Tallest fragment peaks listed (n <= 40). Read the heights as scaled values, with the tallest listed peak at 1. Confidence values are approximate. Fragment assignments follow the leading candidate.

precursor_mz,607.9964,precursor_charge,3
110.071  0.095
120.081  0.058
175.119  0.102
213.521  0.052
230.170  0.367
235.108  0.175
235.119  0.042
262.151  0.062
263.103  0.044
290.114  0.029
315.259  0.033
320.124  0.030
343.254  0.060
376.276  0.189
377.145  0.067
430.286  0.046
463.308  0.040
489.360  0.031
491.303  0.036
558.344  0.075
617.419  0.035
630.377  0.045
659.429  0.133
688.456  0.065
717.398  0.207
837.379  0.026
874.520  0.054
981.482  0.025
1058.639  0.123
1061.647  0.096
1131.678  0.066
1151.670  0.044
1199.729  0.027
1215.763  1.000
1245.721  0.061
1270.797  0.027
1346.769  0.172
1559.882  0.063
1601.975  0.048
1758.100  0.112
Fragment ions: 376.28 [y1], 491.30 [y2], 717.40 [y4], 1131.68 [y6], 1245.72 [y7], 1346.77 [y8], 1559.88 [y11], 263.10 [b2], 320.12 [b3], 377.15 [b4], 235.11 [a2], 630.38 [int(TNGK(tmt))], 120.08 [immonium F], 230.17 [intact tag]
Match: DFGGVTNGK(tmt)PEDK(tmt)
Confidence in the match: confident, 99%
Chemical formula: C74[13C]8H130N18[15N]2O26
Precursor error: -0.0 ppm
Bonds covered: 9 of 12
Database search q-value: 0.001

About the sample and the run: Taxon: Homo sapiens. The sample: material: esophageal biopsy; multiplexed: Barrett's esophagus, paired adjacent normal and non-Barrett's control biopsies. Digestion: trypsin. For these measurements the instrument was Q Exactive HF-X. Peaks come from MaxQuant's processed lists, in which most multiply charged fragments are given as 1+.